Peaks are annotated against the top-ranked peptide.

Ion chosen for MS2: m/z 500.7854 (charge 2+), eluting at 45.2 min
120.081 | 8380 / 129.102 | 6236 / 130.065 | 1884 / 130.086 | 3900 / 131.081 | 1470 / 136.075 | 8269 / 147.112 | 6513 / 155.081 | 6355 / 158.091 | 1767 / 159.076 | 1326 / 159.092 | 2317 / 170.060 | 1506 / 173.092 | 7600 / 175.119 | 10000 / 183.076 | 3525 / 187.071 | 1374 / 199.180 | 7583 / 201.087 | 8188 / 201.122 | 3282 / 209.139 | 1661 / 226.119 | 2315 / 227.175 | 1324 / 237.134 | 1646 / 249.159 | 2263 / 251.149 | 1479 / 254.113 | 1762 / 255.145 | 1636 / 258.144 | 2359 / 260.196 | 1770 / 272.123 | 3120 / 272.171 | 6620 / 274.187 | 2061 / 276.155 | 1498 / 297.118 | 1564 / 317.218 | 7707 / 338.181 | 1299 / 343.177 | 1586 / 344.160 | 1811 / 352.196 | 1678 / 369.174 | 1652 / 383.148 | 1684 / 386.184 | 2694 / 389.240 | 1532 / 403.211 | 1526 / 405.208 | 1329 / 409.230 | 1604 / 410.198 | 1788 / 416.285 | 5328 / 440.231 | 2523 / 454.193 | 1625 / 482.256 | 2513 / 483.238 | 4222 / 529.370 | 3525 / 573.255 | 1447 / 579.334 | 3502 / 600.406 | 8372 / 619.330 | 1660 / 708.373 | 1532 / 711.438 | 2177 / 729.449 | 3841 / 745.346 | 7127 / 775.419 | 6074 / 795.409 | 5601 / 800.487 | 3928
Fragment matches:
y1 +K 147.11
y2 +L 260.20
y3 +G 317.22
y4 +V 416.29
y5 +L 529.37
y6 +A 600.41
y7 +E 729.45
y8 +A 800.49
b2 +EA 201.09
b3 +A 272.12
y1-H2O 129.10
y1-NH3 130.09
y7-H2O 711.44
b2-H2O 183.08
b3-H2O 254.11
b5-H2O 454.19
a2 173.09
Peptide candidates: {"EAAEALVGLK": 0.99}
Mods: none | Molecular formula: C44H77N11O15 | Precursor mass error: -3.8 ppm | Bond coverage: 8 of 9 | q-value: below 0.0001 | Source protein: Doublesex- and mab-3-related transcription factor C2 (Dmrtc2, Q8CGW9) | Location: 296-305 | Protein's organism: Mus musculus | Neutral mass: 999.556 Da | Order not fixed by the main ion series: E1-A2
Probable second peptide in the scan: QADLYISEGLHPR, 3+, precursor 500.26. Ions: y1 175.12, y2 272.17, y3 409.23, y5 579.33, y6 708.37, y7 795.41

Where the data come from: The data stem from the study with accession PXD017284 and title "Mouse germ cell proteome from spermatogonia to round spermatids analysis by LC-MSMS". Origin (species): Mus musculus. The sample: material: male germ cells; time: round spermatids; fraction: fraction 1. Protease used: trypsin. The measurements used Q Exactive HF as the mass spectrometer and HCD for fragmentation.